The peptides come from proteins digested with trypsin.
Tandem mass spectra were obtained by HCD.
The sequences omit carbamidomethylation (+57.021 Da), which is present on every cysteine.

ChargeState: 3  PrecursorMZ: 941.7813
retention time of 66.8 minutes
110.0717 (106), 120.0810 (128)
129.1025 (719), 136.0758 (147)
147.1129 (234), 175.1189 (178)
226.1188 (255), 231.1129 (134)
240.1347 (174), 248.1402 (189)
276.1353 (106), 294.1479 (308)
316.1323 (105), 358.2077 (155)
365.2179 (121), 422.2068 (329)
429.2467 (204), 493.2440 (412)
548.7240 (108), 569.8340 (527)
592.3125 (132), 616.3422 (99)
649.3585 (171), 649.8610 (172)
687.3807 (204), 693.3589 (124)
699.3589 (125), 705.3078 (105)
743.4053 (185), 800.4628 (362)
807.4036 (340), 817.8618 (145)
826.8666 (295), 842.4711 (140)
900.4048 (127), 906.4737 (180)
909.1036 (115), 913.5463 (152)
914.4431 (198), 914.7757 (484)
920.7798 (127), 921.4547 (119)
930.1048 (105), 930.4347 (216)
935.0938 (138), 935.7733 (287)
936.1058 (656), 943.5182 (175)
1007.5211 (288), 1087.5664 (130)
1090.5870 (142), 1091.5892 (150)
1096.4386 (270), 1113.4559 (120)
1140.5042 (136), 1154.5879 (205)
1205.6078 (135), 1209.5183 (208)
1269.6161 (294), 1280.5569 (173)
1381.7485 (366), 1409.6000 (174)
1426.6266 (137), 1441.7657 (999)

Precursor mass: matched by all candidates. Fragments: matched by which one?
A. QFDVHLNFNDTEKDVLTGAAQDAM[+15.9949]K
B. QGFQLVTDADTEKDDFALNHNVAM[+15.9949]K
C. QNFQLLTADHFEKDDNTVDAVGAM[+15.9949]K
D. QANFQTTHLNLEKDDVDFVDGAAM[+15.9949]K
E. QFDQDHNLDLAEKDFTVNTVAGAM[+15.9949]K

The answer is E.

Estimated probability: 0.99
Explained peaks: {"110.0717": "H immonium", "120.0810": "F immonium", "129.1025": "y_1-H2O", "147.1129": "y_1", "248.1402": "a_2", "276.1353": "b_2", "294.1479": "y_2", "358.2077": "y_4-CH4SO", "422.2068": "y_4", "429.2467": "y_5-CH4SO", "493.2440": "y_5", "548.7240": "b_9-NH3++", "592.3125": "y_6", "693.3589": "y_7", "699.3589": "y_13++", "705.3078": "b_12-NH3++", "743.4053": "y_8-CH4SO", "807.4036": "y_8", "826.8666": "b_14-NH3++", "842.4711": "y_9-CH4SO", "900.4048": "b_15-NH3++", "906.4737": "y_9", "935.7733": "precursor-H2O+++", "936.1058": "precursor-NH3+++", "943.5182": "y_10-CH4SO", "1007.5211": "y_10", "1090.5870": "y_11-CH4SO", "1091.5892": "y_11-CH4SO isotope", "1096.4386": "b_9-NH3", "1113.4559": "b_9", "1154.5879": "y_11", "1209.5183": "b_10-NH3", "1269.6161": "y_12", "1280.5569": "b_11-NH3", "1409.6000": "b_12-NH3", "1426.6266": "b_12"}